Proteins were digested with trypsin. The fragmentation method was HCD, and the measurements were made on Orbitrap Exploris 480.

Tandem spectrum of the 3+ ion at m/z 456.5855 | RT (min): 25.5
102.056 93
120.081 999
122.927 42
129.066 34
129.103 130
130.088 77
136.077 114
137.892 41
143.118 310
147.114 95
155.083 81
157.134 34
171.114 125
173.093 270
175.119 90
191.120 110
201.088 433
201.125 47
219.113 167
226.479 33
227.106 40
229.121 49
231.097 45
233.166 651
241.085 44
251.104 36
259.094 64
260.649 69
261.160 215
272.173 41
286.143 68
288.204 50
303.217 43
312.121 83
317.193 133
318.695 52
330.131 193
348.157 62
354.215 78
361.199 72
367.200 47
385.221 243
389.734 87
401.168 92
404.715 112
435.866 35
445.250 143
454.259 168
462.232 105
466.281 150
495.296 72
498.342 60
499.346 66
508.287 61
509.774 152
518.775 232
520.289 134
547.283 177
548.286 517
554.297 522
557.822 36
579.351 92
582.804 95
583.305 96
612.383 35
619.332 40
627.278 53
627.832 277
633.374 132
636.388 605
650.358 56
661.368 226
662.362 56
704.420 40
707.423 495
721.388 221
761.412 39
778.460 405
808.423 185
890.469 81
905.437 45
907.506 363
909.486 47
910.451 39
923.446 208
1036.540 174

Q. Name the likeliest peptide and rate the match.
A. LFAEEAAGLYRK - 0.99

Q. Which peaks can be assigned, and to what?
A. {"147.114": "y1", "303.217": "y2", "466.281": "y3", "636.388": "y5", "318.695": "y5^2+", "707.423": "y6", "354.215": "y6^2+", "778.460": "y7", "389.734": "y7^2+", "907.506": "y8", "454.259": "y8^2+", "1036.540": "y9", "518.775": "y9^2+", "554.297": "y10^2+", "627.832": "y11^2+", "261.160": "b2", "129.103": "y1-18", "130.088": "y1-17", "890.469": "y8-17", "445.250": "y8-18^2+", "509.774": "y9-18^2+", "233.166": "a2", "129.066": "internal-AG", "143.118": "internal-GL-28", "171.114": "internal-GL", "173.093": "internal-AE-28", "191.120": "internal-FA-28", "201.088": "internal-AE", "219.113": "internal-FA", "231.097": "internal-EE-28", "241.085": "internal-EE-18", "259.094": "internal-EE", "312.121": "internal-AEE-18", "330.131": "internal-AEE", "348.157": "internal-FAE", "401.168": "internal-AEEA", "102.056": "Imm-E", "120.081": "Imm-F", "136.077": "Imm-Y"}
Looks chimeric with: IRDYLAGLDSPEKGYK, 4+, precursor 457.00. Ions: y3 367.200, b3 385.221, y4 495.296, b4 548.286, b5 661.368, y6 721.388, y7 808.423